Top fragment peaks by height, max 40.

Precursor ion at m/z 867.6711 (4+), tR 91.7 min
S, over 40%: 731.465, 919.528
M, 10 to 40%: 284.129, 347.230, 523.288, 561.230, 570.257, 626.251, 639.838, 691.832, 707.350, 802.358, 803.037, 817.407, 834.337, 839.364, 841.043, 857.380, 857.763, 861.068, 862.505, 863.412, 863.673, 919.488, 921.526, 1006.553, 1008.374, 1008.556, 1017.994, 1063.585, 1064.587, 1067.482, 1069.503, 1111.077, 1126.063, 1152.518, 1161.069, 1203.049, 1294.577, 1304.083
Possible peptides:
  KEAESC(pam)DC(pam)LQGFQLTHSLGGGTGSGMGTLLISK | 0.60
  KEAESC(pam)DC(pam)LQGFQLTHSLGGGTGSGMGTLLLSK | 0.30
Leucine and isoleucine cannot be told apart here.
Observed mass: 3466.655 Da
Fragment assignments, assuming the first: 347.230 = y3; 523.288 = y11-H2O++; 561.230 = b9++; 639.838 = y14++; 731.465 = y7; 802.358 = b22+++; 834.337 = b7; 839.364 = b14-NH3++; 862.505 = y8; 863.412 = parent-NH3++++; 919.528 = y9; 1006.553 = y10; 1008.374 = b8; 1063.585 = y11; 1064.587 = y11 M+1; 1152.518 = b21++; 1203.049 = b22++; 1294.577 = b25-H2O++

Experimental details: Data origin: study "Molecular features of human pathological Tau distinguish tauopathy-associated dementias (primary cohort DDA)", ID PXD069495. Sample source (organism): Homo sapiens. Sample conditions: material: cerebral cortex; clinical group: chronic traumatic encephalopathy; extract: sarkosyl-insoluble fraction. The protease used was trypsin. The experiment used timsTOF Pro as its mass spectrometer.